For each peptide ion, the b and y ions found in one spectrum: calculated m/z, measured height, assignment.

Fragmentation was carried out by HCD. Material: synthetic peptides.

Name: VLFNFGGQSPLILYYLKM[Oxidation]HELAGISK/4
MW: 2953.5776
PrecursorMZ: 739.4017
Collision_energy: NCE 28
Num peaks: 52
147.113 8 y1
213.160 98 b2
234.145 14 y2
347.229 4 y3
360.228 15 b3
404.250 13 y4
427.740 3 y8++
474.271 17 b4
475.287 14 y5
501.258 4 y9++
523.610 3 y13+++
561.304 8 y14+++
565.305 10 y10++
588.372 14 y6
598.999 5 y15+++
621.340 18 b5
621.847 11 y11++
669.045 35 y17+++
678.361 5 b6
698.055 22 y18+++
703.379 29 y12++
717.414 8 y7
740.741 4 y19+++
759.749 5 y20+++
778.756 23 y21+++
784.911 51 y13++
827.440 2 b21+++
827.779 28 y22+++
841.453 62 y14++
854.473 17 y8
863.441 6 b8
865.793 3 y23+++
870.126 2 b23+++
897.995 31 y15++
914.816 8 y24+++
950.473 8 b9
954.537 12 y16++
1001.508 9 y9
1003.063 100 y17++
1046.579 60 y18++
1051.063 5 b18++
1110.609 7 y19++
1129.603 7 y10
1139.119 17 y20++
1160.610 9 b11
1167.630 46 y21++
1241.164 12 y22++
1242.688 11 y11
1304.685 4 b23++
1405.751 4 y12
1568.814 4 y13
1681.898 2 y14

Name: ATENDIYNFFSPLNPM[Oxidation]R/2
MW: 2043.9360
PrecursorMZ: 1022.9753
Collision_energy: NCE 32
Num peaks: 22
173.092 14 b2
175.119 18 y1
302.135 7 b3
322.154 3 y2
416.178 9 b4
419.207 100 y3
531.205 63 b5
533.250 28 y4
644.289 16 b6
646.334 3 y5
743.387 85 y6
807.352 5 b7
830.419 72 y7
921.395 4 b8
977.487 51 y8
1068.463 7 b9
1124.556 24 y9
1215.532 1 b10
1238.599 34 y10
1401.662 37 y11
1514.746 6 y12
1629.773 2 y13

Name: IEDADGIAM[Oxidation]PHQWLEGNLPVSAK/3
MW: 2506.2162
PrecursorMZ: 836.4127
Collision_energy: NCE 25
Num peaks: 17
147.113 16 y1
243.134 77 b2
358.161 27 b3
429.198 19 b4
501.303 13 y5
544.225 14 b5
714.330 11 b7
788.418 47 y14++
861.935 24 y15++
897.454 74 y16++
947.425 12 b17++
982.507 64 y18++
1040.020 52 y19++
1075.539 31 y20++
1102.028 14 b20++
1133.052 100 y21++
1197.573 20 y22++